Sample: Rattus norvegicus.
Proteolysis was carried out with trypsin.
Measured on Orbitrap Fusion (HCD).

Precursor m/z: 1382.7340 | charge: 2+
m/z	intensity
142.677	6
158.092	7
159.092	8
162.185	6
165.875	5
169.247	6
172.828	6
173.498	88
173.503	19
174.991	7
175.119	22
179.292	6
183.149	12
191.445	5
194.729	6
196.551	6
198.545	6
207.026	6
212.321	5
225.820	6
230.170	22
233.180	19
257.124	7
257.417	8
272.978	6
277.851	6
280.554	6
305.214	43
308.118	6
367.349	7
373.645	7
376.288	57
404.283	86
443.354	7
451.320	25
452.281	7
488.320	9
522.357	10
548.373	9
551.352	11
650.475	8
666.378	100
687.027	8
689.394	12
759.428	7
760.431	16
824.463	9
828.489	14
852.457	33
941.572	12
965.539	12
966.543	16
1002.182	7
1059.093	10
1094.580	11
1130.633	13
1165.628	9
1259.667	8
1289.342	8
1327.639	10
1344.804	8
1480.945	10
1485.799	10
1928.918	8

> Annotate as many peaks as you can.
175.119: y1 +R
488.320: y4 +TLV
689.394: y6 +SN
760.431: y7 +A
1485.799: y13
404.283: b1 +(+304.21)-V
551.352: b2 +F
666.378: b3 +D
852.457: b4 +W
965.539: b5 +I
1094.580: b6 +E
1165.628: b7 +A
158.092: y1-17
376.288: a1
824.463: a4
257.124: internal QQ
159.092: immonium W
305.214: whole tag

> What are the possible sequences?
(+304.21)-VFDWIEANLNEQQIASNTLVR
Chance of being right: 99%
Not ruled out: none found

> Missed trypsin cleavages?
Missed cleavages: none.

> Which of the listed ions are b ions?
b1, b2, b3, b4, b5, b6 and b7.

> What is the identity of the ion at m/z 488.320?
That's y4 at m/z 488.320, in other words the last 4 residues (TLVR), charge 1+.

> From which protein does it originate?
Eukaryotic translation initiation factor 4 gamma 1 (Eif4g1, D3ZU13), residues 1459 to 1479; the same sequence is also encoded elsewhere (other genes: 2).